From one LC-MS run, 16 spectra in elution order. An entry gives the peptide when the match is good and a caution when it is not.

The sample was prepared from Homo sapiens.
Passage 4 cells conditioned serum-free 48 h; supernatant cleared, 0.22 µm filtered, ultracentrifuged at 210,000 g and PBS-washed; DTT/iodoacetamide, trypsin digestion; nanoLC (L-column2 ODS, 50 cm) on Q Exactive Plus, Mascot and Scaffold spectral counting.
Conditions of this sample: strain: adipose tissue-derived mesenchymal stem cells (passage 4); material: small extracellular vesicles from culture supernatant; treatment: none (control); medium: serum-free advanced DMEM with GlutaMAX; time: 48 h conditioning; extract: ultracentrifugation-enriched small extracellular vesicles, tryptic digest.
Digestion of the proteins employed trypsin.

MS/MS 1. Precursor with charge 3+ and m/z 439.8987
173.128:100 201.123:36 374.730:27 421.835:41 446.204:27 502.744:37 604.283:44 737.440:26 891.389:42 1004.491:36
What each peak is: y4 at 604.283 | y7 at 891.389 | y7(2+) at 446.204 | y8 at 1004.491 | y8(2+) at 502.744 | b2 at 201.123 | a2 at 173.128
Assignment: LSIIATDHT[Formyl]YR (confidence 35%)

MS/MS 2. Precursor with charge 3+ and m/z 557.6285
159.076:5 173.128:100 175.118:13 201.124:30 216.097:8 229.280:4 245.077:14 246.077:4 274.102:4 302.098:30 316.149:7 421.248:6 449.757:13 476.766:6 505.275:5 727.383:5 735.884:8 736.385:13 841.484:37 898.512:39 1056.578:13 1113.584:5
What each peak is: y1 at 175.118 | y7 at 841.484 | y7(2+) at 421.248 | y9 at 1056.578 | y12(2+) at 735.884 | b2 at 201.124 | b3 at 316.149 | y8-NH3(2+) at 476.766 | a2 at 173.128 | internal SQ at 216.097 | internal DE[Carbamidomethyl]-CO at 274.102 | internal DE[Carbamidomethyl] at 302.098 | y12(2+) 13C at 736.385
Assignment: SLDE[Carbamidomethyl]ISQPAQELKR (confidence 25%); SLDEISQPAQE[Carbamidomethyl]LKR (confidence 5%)

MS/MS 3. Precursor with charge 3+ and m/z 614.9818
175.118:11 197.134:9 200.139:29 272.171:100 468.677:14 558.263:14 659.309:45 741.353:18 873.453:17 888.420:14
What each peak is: y1 at 175.118 | y2 at 272.171 | y4 at 558.263 | y5 at 659.309 | a2 at 200.139
Assignment: NIDRTELQTITND[Carbamidomethyl]PR (confidence 40%)

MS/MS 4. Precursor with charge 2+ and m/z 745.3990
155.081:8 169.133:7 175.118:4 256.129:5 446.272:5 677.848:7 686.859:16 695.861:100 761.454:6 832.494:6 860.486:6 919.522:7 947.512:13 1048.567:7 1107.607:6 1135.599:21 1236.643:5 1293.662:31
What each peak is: y1 at 175.118 | y4 at 446.272 | y7 at 761.454 | y8 at 832.494 | y9 at 947.512 | y10 at 1048.567 | y11 at 1135.599 | y12 at 1236.643 | y13 at 1293.662 | y14(2+) at 695.861 | y14-H2O(2+) at 686.859 | a2 at 169.133 | internal PG at 155.081 | internal PGT at 256.129
Assignment: VPGTSTS[Formyl]ATLTGLTR (confidence 70%); VPGTST[Formyl]SATLTGLTR (confidence 10%)

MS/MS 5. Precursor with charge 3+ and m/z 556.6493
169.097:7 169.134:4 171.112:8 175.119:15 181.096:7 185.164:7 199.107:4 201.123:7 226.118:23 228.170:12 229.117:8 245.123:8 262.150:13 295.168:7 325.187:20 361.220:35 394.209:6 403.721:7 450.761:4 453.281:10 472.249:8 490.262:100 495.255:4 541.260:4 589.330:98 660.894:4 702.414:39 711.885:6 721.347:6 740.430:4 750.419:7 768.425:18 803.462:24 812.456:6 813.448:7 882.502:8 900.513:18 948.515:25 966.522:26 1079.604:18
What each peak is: y1 at 175.119 | y2 at 262.150 | y3 at 361.220 | y4 at 490.262 | y5 at 589.330 | y5(2+) at 295.168 | y6 at 702.414 | y7 at 803.462 | y8 at 900.513 | y8(2+) at 450.761 | b2 at 228.170 | b4 at 453.281 | b7 at 768.425 | b9 at 966.522 | b10 at 1079.604 | y2-NH3 at 245.123 | y4-H2O at 472.249 | y8-H2O at 882.502 | y13-H2O(2+) at 711.885 | b6-H2O(2+) at 325.187 | b7-H2O at 750.419 | b9-H2O at 948.515 | a7 at 740.430 | internal TP-CO at 171.112 | internal TP-H2O at 181.096 | internal TP at 199.107 | internal VE-CO at 201.123 | internal PQ at 226.118 | internal VE at 229.117 | internal PQVS[Formyl]T at 541.260
Assignment: KVPQVS[Formyl]TPTLVEVSR (confidence 60%); KVPQVST[Formyl]PTLVEVSR (confidence 25%)

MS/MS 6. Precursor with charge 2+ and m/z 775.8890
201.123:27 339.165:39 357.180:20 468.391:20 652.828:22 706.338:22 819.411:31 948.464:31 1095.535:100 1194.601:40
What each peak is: y6 at 706.338 | y8 at 948.464 | y9 at 1095.535 | y10 at 1194.601 | b3 at 357.180 | y11-H2O(2+) at 652.828 | b3-H2O at 339.165 | a2 at 201.123
Assignment: EVQVFEITE[Carbamidomethyl]NSAK (confidence 35%)

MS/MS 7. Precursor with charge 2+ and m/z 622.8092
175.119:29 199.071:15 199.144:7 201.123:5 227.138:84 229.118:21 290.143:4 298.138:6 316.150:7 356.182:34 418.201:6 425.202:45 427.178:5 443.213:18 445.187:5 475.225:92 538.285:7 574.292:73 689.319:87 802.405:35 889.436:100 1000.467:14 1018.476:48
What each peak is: y1 at 175.119 | y2 at 290.143 | y3 at 418.201 | y4 at 475.225 | y5 at 574.292 | y6 at 689.319 | y7 at 802.405 | y8 at 889.436 | y9 at 1018.476 | b2 at 227.138 | b3 at 356.182 | b4 at 443.213 | y9-H2O at 1000.467 | b4-H2O at 425.202 | b5-H2O at 538.285 | a2 at 199.144 | internal SL at 201.123 | internal VE at 229.118 | internal VES-H2O at 298.138 | internal VES at 316.150
Assignment: [Formyl]-VVESLDVGQDR (confidence 90%)
Mods: formylation on the N-terminus
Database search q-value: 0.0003

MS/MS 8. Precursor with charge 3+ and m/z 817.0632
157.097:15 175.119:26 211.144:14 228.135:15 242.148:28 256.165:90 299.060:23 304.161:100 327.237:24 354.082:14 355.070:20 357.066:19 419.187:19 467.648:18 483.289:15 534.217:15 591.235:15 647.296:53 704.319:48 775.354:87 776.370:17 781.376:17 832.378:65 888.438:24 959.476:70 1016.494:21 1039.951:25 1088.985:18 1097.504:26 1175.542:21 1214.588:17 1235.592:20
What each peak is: y1 at 175.119 | y2 at 304.161 | y3 at 419.187 | y4 at 534.217 | y5 at 647.296 | y6 at 775.354 | y7 at 888.438 | y8 at 959.476 | y10 at 1235.592 | y18(2+) at 1097.504 | y20(2+) at 1175.542 | b2 at 157.097 | b3 at 256.165 | b5 at 483.289 | b11 at 1214.588 | b14(2+) at 781.376 | y18-NH3(2+) at 1088.985 | internal VQ at 228.135 | internal IQ at 242.148
Assignment: VGVVQYSH[Carbamidomethyl]EGTFEAIQLDDER (confidence 35%); VGVVQYSHE[Carbamidomethyl]GTFEAIQLDDER (confidence 35%)

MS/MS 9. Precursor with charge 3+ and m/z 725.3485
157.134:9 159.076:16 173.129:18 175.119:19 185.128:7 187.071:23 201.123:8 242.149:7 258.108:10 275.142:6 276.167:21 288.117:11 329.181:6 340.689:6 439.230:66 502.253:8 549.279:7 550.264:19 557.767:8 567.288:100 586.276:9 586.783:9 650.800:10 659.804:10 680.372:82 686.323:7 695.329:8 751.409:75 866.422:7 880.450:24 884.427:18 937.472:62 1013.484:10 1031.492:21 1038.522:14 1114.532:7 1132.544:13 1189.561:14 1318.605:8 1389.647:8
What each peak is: y1 at 175.119 | y2 at 276.167 | y3 at 439.230 | y4 at 567.288 | y5 at 680.372 | y5(2+) at 340.689 | y6 at 751.409 | y7 at 880.450 | y8 at 937.472 | y9 at 1038.522 | b2 at 201.123 | b3 at 329.181 | y4-H2O at 549.279 | y4-NH3 at 550.264 | y4-H2O(2+) at 275.142 | a2 at 173.129 | internal AL-CO at 157.134 | internal GT at 159.076 | internal AL at 185.128 | internal GE at 187.071 | internal LQ at 242.149 | internal GEA at 258.108 | internal TGE at 288.117
Assignment: SLQWM[Carbamidomethyl]AGGTFTGEALQYTR (confidence 70%)

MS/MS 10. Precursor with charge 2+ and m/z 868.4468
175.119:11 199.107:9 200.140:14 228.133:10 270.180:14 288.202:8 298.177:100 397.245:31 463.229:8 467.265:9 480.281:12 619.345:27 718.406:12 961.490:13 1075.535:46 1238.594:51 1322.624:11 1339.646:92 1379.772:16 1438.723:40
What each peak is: y1 at 175.119 | y2 at 288.202 | y5 at 619.345 | y6 at 718.406 | y8 at 961.490 | y9 at 1075.535 | y10 at 1238.594 | y11 at 1339.646 | y12 at 1438.723 | b2 at 199.107 | b3 at 298.177 | b4 at 397.245 | y11-NH3 at 1322.624 | b5-H2O at 480.281 | a3 at 270.180
Assignment: [Formyl]-VAVVTYNNEVTTEIR (confidence 85%)
Mods: formylation on the N-terminus
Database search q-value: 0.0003

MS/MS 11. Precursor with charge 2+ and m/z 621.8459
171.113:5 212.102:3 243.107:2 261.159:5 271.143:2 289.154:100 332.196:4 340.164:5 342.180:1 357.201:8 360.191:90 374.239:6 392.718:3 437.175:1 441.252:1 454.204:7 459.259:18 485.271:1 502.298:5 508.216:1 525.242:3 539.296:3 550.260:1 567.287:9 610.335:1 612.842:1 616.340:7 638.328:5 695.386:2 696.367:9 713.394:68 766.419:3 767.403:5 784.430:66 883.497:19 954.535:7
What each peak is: y3 at 374.239 | y4 at 502.298 | y5 at 616.340 | y6 at 713.394 | y6(2+) at 357.201 | y7 at 784.430 | y7(2+) at 392.718 | y8 at 883.497 | y9 at 954.535 | b2 at 289.154 | b3 at 360.191 | b4 at 459.259 | y4-NH3 at 485.271 | y6-NH3 at 696.367 | y7-NH3 at 767.403 | b2-H2O at 271.143 | b3-H2O at 342.180 | b4-H2O at 441.252 | a2 at 261.159 | a3 at 332.196 | precursor-H2O(2+) at 612.842 | internal AV at 171.113 | internal PN at 212.102 | internal NQ at 243.107 | internal PNQ at 340.164 | internal PNQN at 454.204 | internal PNQNL at 567.287
Assignment: [Formyl]-LFAVAPNQNLK (confidence 90%)
Mods: formylation on the N-terminus
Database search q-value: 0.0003

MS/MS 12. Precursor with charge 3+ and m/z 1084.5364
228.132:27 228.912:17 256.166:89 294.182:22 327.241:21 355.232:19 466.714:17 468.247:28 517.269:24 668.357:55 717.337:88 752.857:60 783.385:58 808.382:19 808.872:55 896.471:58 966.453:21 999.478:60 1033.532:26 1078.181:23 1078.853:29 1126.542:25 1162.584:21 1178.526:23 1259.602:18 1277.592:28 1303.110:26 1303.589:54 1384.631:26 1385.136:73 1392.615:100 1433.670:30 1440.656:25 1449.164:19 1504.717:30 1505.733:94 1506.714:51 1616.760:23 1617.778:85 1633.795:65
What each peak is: y2 at 294.182 | y4 at 468.247 | y6 at 668.357 | y7 at 783.385 | y8 at 896.471 | y13 at 1506.714 | y24(2+) at 1385.136 | y25(2+) at 1449.164 | b3 at 256.166 | b4 at 355.232 | b9 at 999.478 | b13 at 1433.670 | b13(2+) at 717.337 | b14 at 1504.717 | b14(2+) at 752.857 | b15 at 1617.778 | y14-H2O at 1616.760 | y25-NH3(2+) at 1440.656 | a4 at 327.241 | precursor-NH3(3+) at 1078.853 | internal VQ at 228.132
Assignment: VGVVQYSHEGTFEAIQLD[Dehydrated]DERIDSLSSFK (confidence 15%); VGVVQYSHEGTFEAIQLDD[Dehydrated]ERIDSLSSFK (confidence 15%); VGVVQYSHEGTFEAIQLDDERID[Dehydrated]SLSSFK (confidence 5%)

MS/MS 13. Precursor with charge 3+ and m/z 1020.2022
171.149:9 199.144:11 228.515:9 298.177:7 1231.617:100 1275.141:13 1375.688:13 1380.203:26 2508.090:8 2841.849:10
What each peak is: y12 at 1375.688 | y22(2+) at 1231.617 | y23(2+) at 1275.141 | y25(2+) at 1380.203 | b2 at 199.144 | a2 at 171.149 | internal VTP at 298.177
Assignment: VVTPLSPPTNLHLEANPDTGVLTVSW[Oxidation]ER (confidence 20%); VVTPLSPPTNLHLEANP[Oxidation]DTGVLTVSWER (confidence 15%)

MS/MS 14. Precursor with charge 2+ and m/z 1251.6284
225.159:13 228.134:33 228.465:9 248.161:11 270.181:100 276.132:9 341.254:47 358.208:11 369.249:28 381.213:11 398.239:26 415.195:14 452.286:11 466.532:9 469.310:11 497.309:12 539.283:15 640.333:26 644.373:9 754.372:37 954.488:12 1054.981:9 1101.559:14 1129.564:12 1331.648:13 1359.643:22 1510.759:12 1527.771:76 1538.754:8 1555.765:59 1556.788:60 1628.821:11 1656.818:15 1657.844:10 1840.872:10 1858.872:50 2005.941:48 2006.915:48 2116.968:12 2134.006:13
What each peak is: y2 at 248.161 | y4 at 539.283 | y5 at 640.333 | y6 at 754.372 | y8 at 954.488 | y9 at 1101.559 | y11 at 1331.648 | y13 at 1527.771 | y14 at 1628.821 | y16 at 1858.872 | y17 at 2005.941 | y18 at 2134.006 | b3 at 270.181 | b4 at 369.249 | b5 at 497.309 | b6 at 644.373 | y3-H2O at 358.208 | y13-NH3 at 1510.759 | y16-H2O at 1840.872 | y18-NH3 at 2116.968 | a4 at 341.254 | a5 at 469.310 | internal VQ at 228.134 | internal QF at 276.132 | internal GLVQ at 398.239
Assignment: VGLVQFS[Formyl]DTPVTEFSLNTYQTK (confidence 30%); VGLVQFSDT[Formyl]PVTEFSLNTYQTK (confidence 25%); VGLVQFSDTPVT[Formyl]EFSLNTYQTK (confidence 25%)

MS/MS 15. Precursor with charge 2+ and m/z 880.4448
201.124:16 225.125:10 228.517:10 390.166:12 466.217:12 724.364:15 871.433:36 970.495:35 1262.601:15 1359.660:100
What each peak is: y6 at 724.364 | y7 at 871.433 | y8 at 970.495 | y10 at 1262.601 | y11 at 1359.660 | b2 at 201.124 | internal PEY at 390.166
Assignment: ISLSPEYVFS[Formyl]VSTFR (confidence 15%); ISLSPEYVFSVS[Formyl]TFR (confidence 15%); ISLSPEYVFSVST[Formyl]FR (confidence 5%)

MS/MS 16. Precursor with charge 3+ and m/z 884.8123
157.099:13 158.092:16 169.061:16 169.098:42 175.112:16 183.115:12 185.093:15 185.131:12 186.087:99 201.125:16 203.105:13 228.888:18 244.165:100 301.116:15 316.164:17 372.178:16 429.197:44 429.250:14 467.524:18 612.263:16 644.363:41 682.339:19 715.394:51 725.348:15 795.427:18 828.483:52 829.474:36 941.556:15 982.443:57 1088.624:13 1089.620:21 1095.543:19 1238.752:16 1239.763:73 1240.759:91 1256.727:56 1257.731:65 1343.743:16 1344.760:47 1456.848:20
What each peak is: y2 at 244.165 | y6 at 644.363 | y7 at 715.394 | y8 at 828.483 | y9 at 941.556 | y10 at 1088.624 | y12 at 1256.727 | y13 at 1343.743 | y14 at 1456.848 | b2 at 186.087 | b3 at 301.116 | b2-NH3 at 169.061 | a2 at 158.092 | internal PA at 169.098 | internal P[Oxidation]A at 185.093 | internal LS at 201.125 | internal PAF at 316.164 | internal ELE at 372.178 | internal PAFI at 429.250 | y12 13C at 1257.731
Assignment: NADP[Oxidation]AELEQIVLSPAFILAAESLPK (confidence 35%)